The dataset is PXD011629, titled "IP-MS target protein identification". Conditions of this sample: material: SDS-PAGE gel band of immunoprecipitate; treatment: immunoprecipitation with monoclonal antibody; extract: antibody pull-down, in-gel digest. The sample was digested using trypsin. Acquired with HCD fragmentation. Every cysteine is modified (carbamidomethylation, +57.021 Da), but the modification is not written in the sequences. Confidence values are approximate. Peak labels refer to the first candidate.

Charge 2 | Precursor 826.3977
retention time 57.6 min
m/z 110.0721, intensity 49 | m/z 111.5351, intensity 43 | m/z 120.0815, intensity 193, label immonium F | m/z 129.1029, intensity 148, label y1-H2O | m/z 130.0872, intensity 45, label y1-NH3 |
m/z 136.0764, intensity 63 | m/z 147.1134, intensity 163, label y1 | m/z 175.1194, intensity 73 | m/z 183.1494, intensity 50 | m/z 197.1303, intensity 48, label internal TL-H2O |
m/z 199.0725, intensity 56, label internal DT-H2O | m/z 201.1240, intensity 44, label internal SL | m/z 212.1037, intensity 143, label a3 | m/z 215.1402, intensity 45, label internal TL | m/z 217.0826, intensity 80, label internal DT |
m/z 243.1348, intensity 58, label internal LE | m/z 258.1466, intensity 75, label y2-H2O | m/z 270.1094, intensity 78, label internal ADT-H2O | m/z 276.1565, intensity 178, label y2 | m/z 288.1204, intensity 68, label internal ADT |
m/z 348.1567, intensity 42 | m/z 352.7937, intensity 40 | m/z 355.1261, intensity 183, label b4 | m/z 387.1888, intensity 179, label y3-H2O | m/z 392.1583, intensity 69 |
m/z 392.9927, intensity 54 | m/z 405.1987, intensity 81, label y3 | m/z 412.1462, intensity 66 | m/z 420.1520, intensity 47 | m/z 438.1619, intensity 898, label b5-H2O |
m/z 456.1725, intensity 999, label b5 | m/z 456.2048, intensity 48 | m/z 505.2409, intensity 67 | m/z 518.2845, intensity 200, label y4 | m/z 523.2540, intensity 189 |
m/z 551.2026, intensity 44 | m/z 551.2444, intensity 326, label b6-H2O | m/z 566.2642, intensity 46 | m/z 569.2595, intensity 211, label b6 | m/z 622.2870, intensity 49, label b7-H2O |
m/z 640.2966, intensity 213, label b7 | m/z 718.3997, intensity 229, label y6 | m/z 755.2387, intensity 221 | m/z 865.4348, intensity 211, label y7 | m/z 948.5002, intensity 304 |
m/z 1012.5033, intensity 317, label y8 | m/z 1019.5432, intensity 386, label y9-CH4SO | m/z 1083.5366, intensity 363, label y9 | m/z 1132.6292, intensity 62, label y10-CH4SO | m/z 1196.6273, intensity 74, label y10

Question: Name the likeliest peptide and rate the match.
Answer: (-17.03)-QGADTLAFM(+15.99)SLLEEK
Est. probability: 99%
Also possible: none in contention

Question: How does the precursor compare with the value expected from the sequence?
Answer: Calc. m/z 826.3978, error -0.1 ppm.

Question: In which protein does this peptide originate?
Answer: Metaxin-1 (MTX1, Q13505, Homo sapiens), residues 238 to 252.

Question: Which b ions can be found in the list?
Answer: b4, b5, b6 and b7.